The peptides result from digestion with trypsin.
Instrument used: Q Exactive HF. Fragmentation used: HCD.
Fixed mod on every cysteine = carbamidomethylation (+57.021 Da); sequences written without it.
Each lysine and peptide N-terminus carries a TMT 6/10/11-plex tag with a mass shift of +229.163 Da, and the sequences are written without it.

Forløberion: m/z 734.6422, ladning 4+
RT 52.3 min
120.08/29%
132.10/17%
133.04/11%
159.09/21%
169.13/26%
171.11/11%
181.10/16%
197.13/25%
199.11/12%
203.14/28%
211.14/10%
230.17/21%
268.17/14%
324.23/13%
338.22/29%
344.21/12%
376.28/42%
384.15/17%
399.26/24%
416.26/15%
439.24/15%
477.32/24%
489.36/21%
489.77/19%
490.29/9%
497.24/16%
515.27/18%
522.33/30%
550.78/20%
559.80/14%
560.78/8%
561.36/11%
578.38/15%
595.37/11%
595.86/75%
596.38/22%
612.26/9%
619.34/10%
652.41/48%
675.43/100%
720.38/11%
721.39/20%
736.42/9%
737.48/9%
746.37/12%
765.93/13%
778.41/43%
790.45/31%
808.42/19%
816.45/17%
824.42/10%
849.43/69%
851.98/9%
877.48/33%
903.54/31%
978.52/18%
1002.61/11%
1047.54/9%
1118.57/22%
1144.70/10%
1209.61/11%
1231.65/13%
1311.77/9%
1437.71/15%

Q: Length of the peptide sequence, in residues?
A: 23 residues in total.

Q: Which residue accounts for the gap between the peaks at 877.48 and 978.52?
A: The spacing of 101.04 matches threonine (T), whose residue mass is 101.05.

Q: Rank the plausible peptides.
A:
- ALFCGVTCALDPDGNLVLDPTTK, probability 0.99

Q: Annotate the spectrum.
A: 120.08 imm(F); 133.04 imm(C(cam)); 230.17 intact tag; 338.22 y4²⁺; 376.28 y1; 384.15 int(PDGN); 477.32 y2; 497.24 int(PDGNL); 561.36 b3; 578.38 y3; 675.43 y4; 721.39 b4; 778.41 b5; 790.45 y5; 877.48 b6; 903.54 y6; 978.52 b7; 1002.61 y7; 1209.61 b9; 1437.71 b11

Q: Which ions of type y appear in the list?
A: y1, y2, y3, y4, y5, y6 and y7.

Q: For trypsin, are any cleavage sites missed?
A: It has none.

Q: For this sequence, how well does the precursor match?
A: From the calculated m/z, 734.6382, an error of +5.5 ppm follows.

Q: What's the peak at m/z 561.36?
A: m/z: 561.36 | Ion: b3 | Description: the first 3 residues (ALF), charge 1+